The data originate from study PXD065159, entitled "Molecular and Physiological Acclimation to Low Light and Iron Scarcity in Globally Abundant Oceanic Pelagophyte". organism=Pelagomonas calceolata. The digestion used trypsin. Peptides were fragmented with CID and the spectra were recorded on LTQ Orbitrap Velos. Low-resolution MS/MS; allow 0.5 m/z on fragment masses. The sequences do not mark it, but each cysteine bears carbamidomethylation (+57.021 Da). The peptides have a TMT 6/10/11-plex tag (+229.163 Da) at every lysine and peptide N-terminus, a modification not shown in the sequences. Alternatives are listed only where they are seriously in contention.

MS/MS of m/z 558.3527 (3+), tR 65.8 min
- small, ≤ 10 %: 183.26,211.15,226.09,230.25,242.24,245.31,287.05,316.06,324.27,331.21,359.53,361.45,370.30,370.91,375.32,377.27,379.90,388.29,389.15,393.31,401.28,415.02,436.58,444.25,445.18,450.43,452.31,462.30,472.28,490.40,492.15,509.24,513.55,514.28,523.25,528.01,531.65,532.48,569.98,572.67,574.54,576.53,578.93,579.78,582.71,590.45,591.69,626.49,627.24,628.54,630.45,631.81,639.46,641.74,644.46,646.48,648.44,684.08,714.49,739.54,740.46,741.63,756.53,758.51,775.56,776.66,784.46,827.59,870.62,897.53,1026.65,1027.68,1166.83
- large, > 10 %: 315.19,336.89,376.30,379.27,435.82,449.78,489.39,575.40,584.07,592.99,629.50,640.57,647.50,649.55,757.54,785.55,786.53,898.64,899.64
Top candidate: MTIPLIQGTIK
How sure: very strong, 99%
Molecular formula: C71[13C]8H139N15[15N]2O19S
Calculated monoisotopic mass: 1672.0363 Da
Matched intensity: 79%
Cleavages seen: 8 of 10
Precursor neutral mass: 1672.036 Da
Residues whose order the peaks leave open: M1-I3
Peaks accounted for: y4^2+ (324.27), b4^2+ (336.89), y1 (376.30), y1 isotope (377.27), y5-H2O^2+ (379.27), y5^2+ (388.29), b5^2+ (393.31), y6-H2O^2+ (435.82), b2-H2O (444.25), b6^2+ (449.78), y2 (489.39), y2 isotope (490.40), b3 (575.40), b3 isotope (576.53), b9-H2O^2+ (584.07), y3 (590.45), b9^2+ (592.99), y4-H2O (629.50), b10-H2O^2+ (640.57), y4 (647.50), y4 isotope (648.44), b10^2+ (649.55), y5-H2O or a5 (757.54), y5 (775.56), y5 isotope (776.66), b5 (785.55), b5 isotope (786.53), b6 (898.64), b6 isotope (899.64), b7 (1026.65), b7 isotope (1027.68)